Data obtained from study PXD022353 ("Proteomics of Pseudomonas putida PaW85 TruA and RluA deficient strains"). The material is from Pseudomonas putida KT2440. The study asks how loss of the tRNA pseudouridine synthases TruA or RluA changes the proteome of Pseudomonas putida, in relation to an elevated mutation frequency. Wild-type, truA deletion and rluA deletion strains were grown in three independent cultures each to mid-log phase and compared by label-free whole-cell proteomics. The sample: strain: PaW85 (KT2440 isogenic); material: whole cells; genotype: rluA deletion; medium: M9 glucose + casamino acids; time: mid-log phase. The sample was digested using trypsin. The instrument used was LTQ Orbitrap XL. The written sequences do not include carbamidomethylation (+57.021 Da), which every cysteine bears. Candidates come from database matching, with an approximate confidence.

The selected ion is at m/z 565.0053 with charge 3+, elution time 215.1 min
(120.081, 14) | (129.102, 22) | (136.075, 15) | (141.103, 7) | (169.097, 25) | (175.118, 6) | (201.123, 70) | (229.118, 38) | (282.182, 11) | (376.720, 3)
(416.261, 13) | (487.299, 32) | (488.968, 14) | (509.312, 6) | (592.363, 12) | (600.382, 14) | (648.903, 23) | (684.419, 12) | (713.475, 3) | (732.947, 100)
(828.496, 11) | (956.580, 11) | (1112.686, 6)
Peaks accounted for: 175.118 (y1+ +R), 416.261 (y4+ +GAL), 487.299 (y5+ +A), 600.382 (y6+ +L), 713.475 (y7+ +I), 828.496 (y8+ +D), 956.580 (y9+ +K), 1112.686 (y11+ +GV), 592.363 (y12++ +A), 648.903 (y13++ +L), 684.419 (y14++ +A), 732.947 (y15++ +P), 488.968 (y15+++), 229.118 (b2+ +VE), 201.123 (a2+), 141.103 (internal PA-CO), 169.097 (internal PA), 282.182 (internal PAL)
Peptide candidates:
1. VEPALAGVKDILAGALR (near certain)
Precursor mass error: +0.4 ppm | Matched intensity: 87% | Protein: D-amino acid dehydrogenase 2 (dadA2, Q88CB1) | Species: Pseudomonas putida | Measured neutral mass: 1691.994 Da | Order not shown by the fragments: V1-E2, G7-V8, G14-L16